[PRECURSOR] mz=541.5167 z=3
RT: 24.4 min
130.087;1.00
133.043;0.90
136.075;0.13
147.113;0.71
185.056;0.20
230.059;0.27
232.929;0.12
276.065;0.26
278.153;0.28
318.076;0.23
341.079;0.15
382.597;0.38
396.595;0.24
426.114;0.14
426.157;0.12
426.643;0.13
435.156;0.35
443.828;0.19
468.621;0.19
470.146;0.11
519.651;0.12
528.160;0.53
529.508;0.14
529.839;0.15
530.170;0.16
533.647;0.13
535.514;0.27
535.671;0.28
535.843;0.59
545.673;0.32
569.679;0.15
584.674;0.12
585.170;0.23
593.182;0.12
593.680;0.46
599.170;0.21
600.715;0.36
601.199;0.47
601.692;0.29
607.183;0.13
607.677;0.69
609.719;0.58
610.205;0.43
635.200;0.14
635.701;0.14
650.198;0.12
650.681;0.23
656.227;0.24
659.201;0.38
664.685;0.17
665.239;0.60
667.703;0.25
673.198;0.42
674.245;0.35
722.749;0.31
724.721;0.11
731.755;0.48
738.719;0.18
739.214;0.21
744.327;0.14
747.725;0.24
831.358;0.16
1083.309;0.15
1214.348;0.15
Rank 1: C[+57.0215]DEGYESGFMMMK + a calcium ion in place of two protons (+37.947 Da) (site open) 0.90
Protein match: Fibrillin-1 (FBN1, P35555) | Residues: 1097-1109 | Neutral mass: 1621.528 Da
Fragment ions: 130.087 y_1-NH3+, 133.043 a_1+, 136.075 immonium Y, 147.113 y_1+, 276.065 b_2+, 278.153 y_2+, 535.514 precursor-H2O+++, 535.843 precursor-NH3+++, 600.715 y_10-H2O++, 607.183 b_5-H2O+, 609.719 y_10++, 665.239 y_11-H2O++, 674.245 y_11++, 722.749 y_12-H2O++, 731.755 y_12++, 744.327 y_6+, 831.358 y_7+, 1083.309 b_9+, 1214.348 b_10+

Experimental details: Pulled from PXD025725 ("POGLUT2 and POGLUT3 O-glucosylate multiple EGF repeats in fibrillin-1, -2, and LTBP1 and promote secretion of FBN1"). Derived from Homo sapiens. Recorded for this sample: strain: HEK293T; material: recombinant protein purified from conditioned medium; genotype: POGLUT2 and POGLUT3 double knockout; protein: FBN1 N-terminal fragment. enzyme=trypsin. Precursors were fragmented using HCD; instrument: Q Exactive.